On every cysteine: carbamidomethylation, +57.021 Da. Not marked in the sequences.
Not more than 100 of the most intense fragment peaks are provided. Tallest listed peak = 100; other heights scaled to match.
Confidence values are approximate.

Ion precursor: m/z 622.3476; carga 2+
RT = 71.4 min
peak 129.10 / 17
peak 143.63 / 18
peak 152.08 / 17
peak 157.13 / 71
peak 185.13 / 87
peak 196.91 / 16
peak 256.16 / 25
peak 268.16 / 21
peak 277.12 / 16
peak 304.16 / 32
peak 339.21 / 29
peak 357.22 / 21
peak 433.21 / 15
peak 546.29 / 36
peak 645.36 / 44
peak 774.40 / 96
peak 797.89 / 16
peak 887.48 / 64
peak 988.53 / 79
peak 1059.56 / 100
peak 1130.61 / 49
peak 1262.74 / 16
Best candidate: IAATIEVIEER - 0.99
Modified residues: none
Mass error: -1.1 ppm
Share of listed intensity explained: 85%
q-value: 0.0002
Observed mass: 1242.681 Da
Stretches of unproven order: E10-R11
Interpreted peaks: a2+ 157.13; b2+ 185.13; b3+ 256.16; y2+ 304.16; b4-H2O+ 339.21; b4+ 357.22; y3+ 433.21; y4+ 546.29; y5+ 645.36; y6+ 774.40; y7+ 887.48; y8+ 988.53; y9+ 1059.56; y10+ 1130.61

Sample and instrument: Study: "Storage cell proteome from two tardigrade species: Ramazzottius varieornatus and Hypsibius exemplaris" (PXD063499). The study's record names Ramazzottius varieornatus and Hypsibius exemplaris. Two tardigrade species with different desiccation tolerance were compared by proteomics of their isolated storage cells, aiming to identify protein differences that could explain the tolerance disparity. Storage cells were isolated from starved adult animals of each species. Experimental condition: material: storage cells; treatment: starved 48 h. The digesting enzyme was trypsin. Instrument: Orbitrap Exploris 480; fragmentation: HCD.